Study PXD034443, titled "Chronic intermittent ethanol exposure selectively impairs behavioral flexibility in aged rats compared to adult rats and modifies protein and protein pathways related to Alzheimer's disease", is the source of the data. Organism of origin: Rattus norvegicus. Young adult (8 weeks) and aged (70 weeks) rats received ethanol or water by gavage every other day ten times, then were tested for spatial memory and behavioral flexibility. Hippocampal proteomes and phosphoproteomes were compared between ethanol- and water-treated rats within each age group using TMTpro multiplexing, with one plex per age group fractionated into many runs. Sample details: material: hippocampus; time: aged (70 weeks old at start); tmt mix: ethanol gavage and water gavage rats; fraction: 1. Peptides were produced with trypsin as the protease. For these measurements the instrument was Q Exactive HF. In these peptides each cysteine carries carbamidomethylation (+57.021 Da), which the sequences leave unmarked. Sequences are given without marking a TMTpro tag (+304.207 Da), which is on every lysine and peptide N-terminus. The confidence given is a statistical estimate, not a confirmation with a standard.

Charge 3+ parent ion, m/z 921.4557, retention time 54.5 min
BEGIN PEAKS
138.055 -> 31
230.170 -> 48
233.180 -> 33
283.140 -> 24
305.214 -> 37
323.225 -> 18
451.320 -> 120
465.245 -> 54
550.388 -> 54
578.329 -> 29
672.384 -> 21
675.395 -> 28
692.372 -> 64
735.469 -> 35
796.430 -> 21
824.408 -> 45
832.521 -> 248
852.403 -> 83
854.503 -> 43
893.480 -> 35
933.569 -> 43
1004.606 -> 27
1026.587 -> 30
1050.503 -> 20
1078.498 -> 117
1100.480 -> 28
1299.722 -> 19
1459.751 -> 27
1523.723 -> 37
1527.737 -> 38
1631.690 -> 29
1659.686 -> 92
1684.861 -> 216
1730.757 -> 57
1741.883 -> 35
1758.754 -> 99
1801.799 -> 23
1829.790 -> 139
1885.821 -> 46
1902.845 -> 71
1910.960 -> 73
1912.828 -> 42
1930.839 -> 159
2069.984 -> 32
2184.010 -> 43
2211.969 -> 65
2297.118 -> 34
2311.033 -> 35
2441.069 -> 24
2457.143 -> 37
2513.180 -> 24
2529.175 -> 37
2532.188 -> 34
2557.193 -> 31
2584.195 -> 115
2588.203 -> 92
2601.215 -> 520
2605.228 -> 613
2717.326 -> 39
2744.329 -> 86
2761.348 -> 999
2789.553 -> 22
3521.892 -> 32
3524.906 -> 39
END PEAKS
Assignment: unidentified